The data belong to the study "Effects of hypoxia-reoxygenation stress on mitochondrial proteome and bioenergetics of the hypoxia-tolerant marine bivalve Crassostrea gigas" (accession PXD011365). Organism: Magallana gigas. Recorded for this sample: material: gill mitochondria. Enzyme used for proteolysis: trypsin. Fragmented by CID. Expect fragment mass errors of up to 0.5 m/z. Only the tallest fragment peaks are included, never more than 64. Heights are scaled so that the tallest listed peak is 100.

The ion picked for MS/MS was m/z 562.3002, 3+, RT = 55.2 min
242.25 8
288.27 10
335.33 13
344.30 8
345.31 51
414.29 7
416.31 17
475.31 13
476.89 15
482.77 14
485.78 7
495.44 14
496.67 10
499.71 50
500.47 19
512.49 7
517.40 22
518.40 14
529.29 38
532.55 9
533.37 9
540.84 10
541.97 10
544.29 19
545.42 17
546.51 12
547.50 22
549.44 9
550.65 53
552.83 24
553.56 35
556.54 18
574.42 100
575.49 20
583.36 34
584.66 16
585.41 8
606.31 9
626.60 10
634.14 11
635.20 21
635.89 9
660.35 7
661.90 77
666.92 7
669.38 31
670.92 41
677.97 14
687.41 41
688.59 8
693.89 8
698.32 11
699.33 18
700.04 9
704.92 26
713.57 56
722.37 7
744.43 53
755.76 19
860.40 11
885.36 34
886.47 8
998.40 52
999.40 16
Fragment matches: 288.27 -> y2, 345.31 -> y3, 416.31 -> y4, 517.40 -> y5, 574.42 -> y6, 687.41 -> y7, 344.30 -> y7²⁺, 722.37 -> y15²⁺, 242.25 -> b2, 414.29 -> b4, 529.29 -> b5, 885.36 -> b9, 998.40 -> b10, 499.71 -> b10²⁺, 635.20 -> b13²⁺, 670.92 -> b14²⁺, 699.33 -> b15²⁺, 547.50 -> b11-H2O²⁺, 661.90 -> b14-H2O²⁺, 575.49 -> y6 M+1, 688.59 -> y7 M+1, 886.47 -> b9 M+1, 999.40 -> b10 M+1
Rank 1: IQATDPDSGILGTAGIR, 99%
Modifications: none
Molecular formula: C71H121N21O26
Theoretical neutral mass: 1683.8792 Da
Explained intensity: 49%
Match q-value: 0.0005
Order taken from the database: I1-Q2, A3-T4, P6-G9, I16-R17